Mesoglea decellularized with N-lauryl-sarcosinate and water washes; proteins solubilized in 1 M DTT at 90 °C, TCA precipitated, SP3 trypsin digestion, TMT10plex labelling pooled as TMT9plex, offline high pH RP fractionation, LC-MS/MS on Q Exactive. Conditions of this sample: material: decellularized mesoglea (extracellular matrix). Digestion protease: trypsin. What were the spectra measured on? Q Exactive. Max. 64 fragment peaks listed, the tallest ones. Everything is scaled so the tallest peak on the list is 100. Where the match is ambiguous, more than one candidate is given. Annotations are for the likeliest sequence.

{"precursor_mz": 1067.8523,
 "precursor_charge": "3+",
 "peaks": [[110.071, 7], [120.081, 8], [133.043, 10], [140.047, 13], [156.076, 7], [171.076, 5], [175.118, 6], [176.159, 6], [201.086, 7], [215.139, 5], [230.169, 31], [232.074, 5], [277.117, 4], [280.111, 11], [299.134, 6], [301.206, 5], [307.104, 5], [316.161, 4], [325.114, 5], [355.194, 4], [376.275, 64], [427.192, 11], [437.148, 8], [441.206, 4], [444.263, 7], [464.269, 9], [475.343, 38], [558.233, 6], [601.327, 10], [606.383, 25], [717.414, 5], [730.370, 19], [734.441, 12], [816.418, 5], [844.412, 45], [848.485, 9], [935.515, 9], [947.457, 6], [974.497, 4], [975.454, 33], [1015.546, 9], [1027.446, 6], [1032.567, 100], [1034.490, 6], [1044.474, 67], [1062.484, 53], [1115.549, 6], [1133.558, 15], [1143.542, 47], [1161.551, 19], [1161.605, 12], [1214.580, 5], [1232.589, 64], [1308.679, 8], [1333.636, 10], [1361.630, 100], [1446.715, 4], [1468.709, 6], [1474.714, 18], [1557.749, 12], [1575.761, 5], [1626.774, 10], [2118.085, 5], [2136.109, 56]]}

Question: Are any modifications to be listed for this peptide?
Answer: Yes, the peptide has a TMT 6/10/11-plex tag on the N-terminus, carbamidomethylation on C15 and a TMT 6/10/11-plex tag on K24.

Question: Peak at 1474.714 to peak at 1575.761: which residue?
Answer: Spacing 101.047 -> threonine (T), residue mass 101.048.

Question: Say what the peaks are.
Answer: y1 (376.28), y2 (475.34), y3 (606.38), y4 (734.44), y5 (848.49), y6 (935.52), y7 (1032.57), y8 (1161.61), y9 (1308.68), y10 (1468.71), y12 (1626.77), b1 (301.21), b2 (464.27), b3 (601.33), b4 (730.37), b5 (844.41), b6 (975.45), b7 (1062.48), b8 (1161.55), b9 (1232.59), b10 (1361.63), b11 (1474.71), b12 (1575.76), y4-NH3 (717.41), y7-NH3 (1015.55), b7-H2O (1044.47), b8-H2O (1143.54), b9-H2O (1214.58), b12-H2O (1557.75), a5 (816.42), a6 (947.46), a7 (1034.49), a8 (1133.56), a10 (1333.64), a11 (1446.72), int(AE) (201.09), int(IT) (215.14), int(AC(cam)) (232.07), int(FE) (277.12), int(PSN) (299.13), int(PSNQ) (427.19), int(C(cam)FE) (437.15), int(PSNQM) (558.23), imm H (110.07), imm F (120.08), imm C(cam) (133.04), intact tag (230.17)

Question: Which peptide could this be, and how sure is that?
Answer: (tmt)-AYHENMSVAEITSAC(cam)FEPSNQMVK(tmt) 99%

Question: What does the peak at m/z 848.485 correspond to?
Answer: m/z 848.485 is due to y5, that is, the last 5 residues (NQMVK), charge 1+.